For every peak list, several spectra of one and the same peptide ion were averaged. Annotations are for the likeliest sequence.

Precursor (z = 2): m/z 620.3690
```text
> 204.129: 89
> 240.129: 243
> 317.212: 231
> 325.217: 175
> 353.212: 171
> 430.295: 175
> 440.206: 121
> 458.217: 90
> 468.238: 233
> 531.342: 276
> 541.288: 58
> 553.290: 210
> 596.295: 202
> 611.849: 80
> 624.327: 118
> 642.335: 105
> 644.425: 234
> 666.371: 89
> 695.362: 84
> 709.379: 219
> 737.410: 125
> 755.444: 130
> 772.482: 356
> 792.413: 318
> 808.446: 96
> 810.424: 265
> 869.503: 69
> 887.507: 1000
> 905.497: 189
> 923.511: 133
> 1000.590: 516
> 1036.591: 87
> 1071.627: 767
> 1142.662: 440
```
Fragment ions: y2 +GK 204.129, y3 +L 317.212, y4 +I 430.295, y5 +T 531.342, y6 +L 644.425, y7 +Q 772.482, y8 +D 887.507, y9 +I 1000.590, y10 +A 1071.627, y11 +A 1142.662, b3 +PAA 240.129, b4 +I 353.212, b5 +D 468.238, b6 +Q 596.295, b7 +L 709.379, b8 +T 810.424, b9 +I 923.511, b10 +L 1036.591, y8-H2O 869.503, b8-H2O 792.413, b9-H2O 905.497, a4 325.217, p-NH3^2 611.849, internal-DQLT 458.217
Suggested sequence: PAAIDQLTILGK
Certainty: 99%
Not ruled out: none close
Mods: none | Formula: C56H98N14O17 | Theoretical neutral mass: 1238.7234 Da | Bonds covered: 10 of 11 | Order taken from the database: G11-K12

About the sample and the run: Biological source: Zea mays. Note that fragmentation was by CID.